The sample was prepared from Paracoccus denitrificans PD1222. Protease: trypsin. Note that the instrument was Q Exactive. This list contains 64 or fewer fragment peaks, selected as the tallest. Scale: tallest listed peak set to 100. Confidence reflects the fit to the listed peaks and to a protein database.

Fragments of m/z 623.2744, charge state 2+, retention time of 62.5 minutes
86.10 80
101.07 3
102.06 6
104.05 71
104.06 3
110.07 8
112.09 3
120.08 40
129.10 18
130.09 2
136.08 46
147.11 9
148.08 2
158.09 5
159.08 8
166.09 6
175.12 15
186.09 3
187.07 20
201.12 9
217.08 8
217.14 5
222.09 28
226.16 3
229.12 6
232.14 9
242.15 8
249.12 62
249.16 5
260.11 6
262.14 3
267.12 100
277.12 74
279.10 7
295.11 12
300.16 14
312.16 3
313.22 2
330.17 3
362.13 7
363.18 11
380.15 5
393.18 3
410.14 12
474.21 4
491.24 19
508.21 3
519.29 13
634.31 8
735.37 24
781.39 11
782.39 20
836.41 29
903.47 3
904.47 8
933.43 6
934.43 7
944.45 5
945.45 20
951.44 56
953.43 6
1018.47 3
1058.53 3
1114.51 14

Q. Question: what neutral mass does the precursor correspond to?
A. 1244.534 Da, found by subtracting 1.00728 from the m/z and multiplying the difference by 2.

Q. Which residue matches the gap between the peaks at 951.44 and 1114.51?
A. gap=163.07; residue=tyrosine (Y); residue mass=163.06

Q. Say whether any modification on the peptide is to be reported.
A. No modification to report.

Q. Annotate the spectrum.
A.
86.10,imm. L/I
101.07,imm. Q
104.05,imm. M
112.09,imm. R-NH3
136.08,imm. Y
158.09,y1-NH3
175.12,y1
217.08,DT internal
232.14,y2
260.11,MQ internal
267.12,a2
279.10,YD internal
295.11,b2
312.16,DTL-H2O internal
330.17,DTL internal
362.13,YDT-H2O internal
363.18,y3
380.15,YDT internal
410.14,b3
474.21,y4-NH3
491.24,y4
735.37,y6
836.41,y7
933.43,y8-H2O
934.43,y8-NH3
951.44,y8
1114.51,y9

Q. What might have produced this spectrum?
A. MYDTLMQMGR (99%)
Probably co-isolated: DALYFDGSISR (2+, m/z 622.30): b2 187.07, b3 300.16, y5 519.29, y6 634.31, y7 781.39, y8 944.45